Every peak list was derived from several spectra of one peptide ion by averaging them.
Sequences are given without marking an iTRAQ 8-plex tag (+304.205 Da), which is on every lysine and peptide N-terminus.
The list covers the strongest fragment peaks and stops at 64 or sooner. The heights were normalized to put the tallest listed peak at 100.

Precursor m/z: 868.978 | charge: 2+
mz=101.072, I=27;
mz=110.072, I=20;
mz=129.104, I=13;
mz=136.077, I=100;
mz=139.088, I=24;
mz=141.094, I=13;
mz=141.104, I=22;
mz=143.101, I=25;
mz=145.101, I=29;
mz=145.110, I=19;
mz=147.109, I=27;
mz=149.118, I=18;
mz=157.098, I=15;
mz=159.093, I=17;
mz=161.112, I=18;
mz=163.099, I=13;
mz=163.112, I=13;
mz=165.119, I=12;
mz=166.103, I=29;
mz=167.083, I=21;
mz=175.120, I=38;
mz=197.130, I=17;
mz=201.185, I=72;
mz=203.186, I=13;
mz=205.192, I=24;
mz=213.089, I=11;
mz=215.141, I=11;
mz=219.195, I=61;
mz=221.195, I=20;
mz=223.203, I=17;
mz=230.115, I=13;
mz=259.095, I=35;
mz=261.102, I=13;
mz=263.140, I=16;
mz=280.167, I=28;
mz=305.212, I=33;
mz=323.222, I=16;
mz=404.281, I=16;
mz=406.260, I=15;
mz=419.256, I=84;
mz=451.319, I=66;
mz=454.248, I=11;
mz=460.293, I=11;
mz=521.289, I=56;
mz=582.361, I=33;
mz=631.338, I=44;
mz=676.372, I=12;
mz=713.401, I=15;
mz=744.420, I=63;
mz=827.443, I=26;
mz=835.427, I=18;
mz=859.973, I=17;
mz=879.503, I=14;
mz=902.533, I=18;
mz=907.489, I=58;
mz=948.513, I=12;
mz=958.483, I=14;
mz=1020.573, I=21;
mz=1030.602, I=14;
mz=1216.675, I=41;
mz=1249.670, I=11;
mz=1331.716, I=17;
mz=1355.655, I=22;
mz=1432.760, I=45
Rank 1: TDWQIISEIATR
Match confidence: confident, 99%
Molecular formula: C70[13C]7H125N20[15N]O24; Intensity explained: 21%; Protein match: Formate dehydrogenase H (fdhF, P07658); Protein positions: 477-488; Protein's organism: Escherichia coli
Fragment assignments: b2 at 521.29; y10 at 1216.68; y1 at 175.12; intact tag at 305.21; immonium Q at 101.07; b4 at 835.43; y8 at 902.53; immonium W at 159.09; precursor-H2O^2 at 859.97; y11 at 1331.72; b1 at 406.26; y9 at 1030.60; y6 at 676.37; b5 at 948.51; y4 at 460.29

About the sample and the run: Sample: Escherichia coli. Frag. method: HCD.